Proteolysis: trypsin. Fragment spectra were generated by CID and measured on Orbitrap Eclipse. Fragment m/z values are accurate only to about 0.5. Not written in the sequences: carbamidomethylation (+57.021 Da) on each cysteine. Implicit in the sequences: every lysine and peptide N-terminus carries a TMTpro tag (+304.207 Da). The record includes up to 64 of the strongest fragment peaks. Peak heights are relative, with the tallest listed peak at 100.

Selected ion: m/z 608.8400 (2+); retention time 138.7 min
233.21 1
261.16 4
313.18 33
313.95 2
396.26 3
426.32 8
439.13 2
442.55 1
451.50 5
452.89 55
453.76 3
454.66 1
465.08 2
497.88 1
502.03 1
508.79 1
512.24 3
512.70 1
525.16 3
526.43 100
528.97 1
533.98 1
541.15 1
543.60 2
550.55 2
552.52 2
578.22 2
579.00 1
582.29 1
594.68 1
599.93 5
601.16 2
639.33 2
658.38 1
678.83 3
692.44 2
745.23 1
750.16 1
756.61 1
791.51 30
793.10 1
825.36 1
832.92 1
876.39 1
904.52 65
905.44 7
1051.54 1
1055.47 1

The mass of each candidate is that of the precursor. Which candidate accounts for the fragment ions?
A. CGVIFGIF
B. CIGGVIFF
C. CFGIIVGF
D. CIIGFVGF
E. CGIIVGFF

B, i.e. CIGGVIFF. b and y ions with a match: 2 for A, 11 for B, 2 for C, 5 for D and 5 for E.

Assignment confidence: 0.99
Fragment ions: 313.18 -> y2 | 426.32 -> y3 | 525.16 -> y4 | 791.51 -> b5 | 904.52 -> b6 | 599.93 -> precursor-H2O^2 | 905.44 -> b6 isotope